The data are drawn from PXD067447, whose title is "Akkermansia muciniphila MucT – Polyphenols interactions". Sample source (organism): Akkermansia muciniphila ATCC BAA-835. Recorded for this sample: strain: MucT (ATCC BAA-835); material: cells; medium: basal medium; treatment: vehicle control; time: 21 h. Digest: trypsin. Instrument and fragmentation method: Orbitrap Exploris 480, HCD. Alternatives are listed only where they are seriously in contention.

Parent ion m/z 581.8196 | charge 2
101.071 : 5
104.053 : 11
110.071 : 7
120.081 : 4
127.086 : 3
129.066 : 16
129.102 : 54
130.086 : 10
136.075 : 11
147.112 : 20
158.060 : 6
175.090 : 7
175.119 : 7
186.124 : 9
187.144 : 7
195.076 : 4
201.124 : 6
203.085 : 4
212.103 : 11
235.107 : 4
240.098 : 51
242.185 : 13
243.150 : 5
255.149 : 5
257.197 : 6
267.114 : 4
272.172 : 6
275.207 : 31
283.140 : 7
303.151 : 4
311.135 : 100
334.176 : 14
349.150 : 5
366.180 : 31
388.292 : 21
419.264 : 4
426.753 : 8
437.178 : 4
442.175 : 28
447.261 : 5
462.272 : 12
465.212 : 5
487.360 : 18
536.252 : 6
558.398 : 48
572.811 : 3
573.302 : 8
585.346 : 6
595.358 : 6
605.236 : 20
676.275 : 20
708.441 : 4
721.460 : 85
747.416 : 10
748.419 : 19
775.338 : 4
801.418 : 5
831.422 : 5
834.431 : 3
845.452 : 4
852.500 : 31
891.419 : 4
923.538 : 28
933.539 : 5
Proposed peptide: (pyro)-QQAMYAVIKK (prob. 0.99)
Elemental formula: C53H87N13O14S; Monoisotopic mass: 1161.6216 Da; Mass error: +2.6 ppm; Intensity explained: 77%; Bonds covered: 8 of 9; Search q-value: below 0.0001; Protein match: Redoxin domain protein (Amuc_0260, B2UMF4); Position in protein: 563-572; Taxon: Akkermansia muciniphila; Precursor neutral mass: 1161.625 Da
Peaks accounted for: 311.135 [b3] | 721.460 [y6] | 129.102 [y1-H2O] | 240.098 [b2] | 558.398 [y5] | 852.500 [y7] | 275.207 [y2] | 923.538 [y8] | 442.175 [b4] | 388.292 [y3] | 605.236 [b5] | 676.275 [b6] | 147.112 [y1] | 487.360 [y4] | 334.176 [internal-YAV] | 242.185 [internal-IK] | 462.272 [y8^2+] | 104.053 [imm M] | 136.075 [imm Y] | 212.103 [a2] | 130.086 [y1-NH3] | 573.302 [precursor-NH3^2+] | 426.753 [y7^2+] | 175.090 [internal-AM-CO] | 283.140 [a3] | 257.197 [y2-H2O] | 447.261 [internal-YAVI] | 101.071 [imm Q] | 465.212 [internal-MYAV] | 235.107 [internal-YA] | 775.338 [b7] | 203.085 [internal-AM] | 572.811 [precursor-H2O^2+]